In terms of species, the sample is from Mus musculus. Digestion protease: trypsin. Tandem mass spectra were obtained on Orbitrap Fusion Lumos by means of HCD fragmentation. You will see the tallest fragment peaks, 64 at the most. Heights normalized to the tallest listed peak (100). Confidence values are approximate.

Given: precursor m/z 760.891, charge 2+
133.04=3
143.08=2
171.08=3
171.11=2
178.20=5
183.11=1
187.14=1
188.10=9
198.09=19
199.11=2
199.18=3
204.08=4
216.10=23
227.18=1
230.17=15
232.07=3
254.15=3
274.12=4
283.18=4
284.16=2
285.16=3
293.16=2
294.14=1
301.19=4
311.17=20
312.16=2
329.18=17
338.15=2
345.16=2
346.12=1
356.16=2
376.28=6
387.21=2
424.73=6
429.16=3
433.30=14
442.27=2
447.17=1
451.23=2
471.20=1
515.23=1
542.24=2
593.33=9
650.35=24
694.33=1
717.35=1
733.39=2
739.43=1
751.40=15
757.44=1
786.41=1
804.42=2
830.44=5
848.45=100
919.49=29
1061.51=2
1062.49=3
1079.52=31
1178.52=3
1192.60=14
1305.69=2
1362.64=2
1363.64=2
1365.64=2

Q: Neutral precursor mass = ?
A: 1519.767 Da; that is (m/z − 1.00728) times 2.

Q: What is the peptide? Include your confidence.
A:
- NTIIC[Carbamidomethyl]APTGC[Carbamidomethyl]GK[TMT6plex] (confidence 99%)

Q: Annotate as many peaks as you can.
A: 848.45 (y6+), 1079.52 (y8+), 919.49 (y7+), 650.35 (y4+), 216.10 (b2+), 311.17 (b3-H2O+), 198.09 (b2-H2O+), 329.18 (b3+), 751.40 (y5+), 230.17 (intact tag), 433.30 (y2+), 1192.60 (y9+), 188.10 (a2+), 593.33 (y3+), 424.73 (y6++), 376.28 (y1+), 830.44 (y6-H2O+), 301.19 (a3+), 274.12 (int(IC[Carbamidomethyl])), 204.08 (int(C[Carbamidomethyl]A-CO)), 1062.49 (y8-NH3+), 199.18 (int(II-CO)), 232.07 (int(C[Carbamidomethyl]A)), 133.04 (immonium C(cam)), 345.16 (int(IC[Carbamidomethyl]A)), 442.27 (b4+), 1061.51 (y8-H2O+), 387.21 (int(IIC[Carbamidomethyl])), 1305.69 (y10+), 199.11 (int(PT)), 312.16 (b3-NH3+), 733.39 (y5-H2O+), 171.11 (int(PT-CO)), 227.18 (int(II))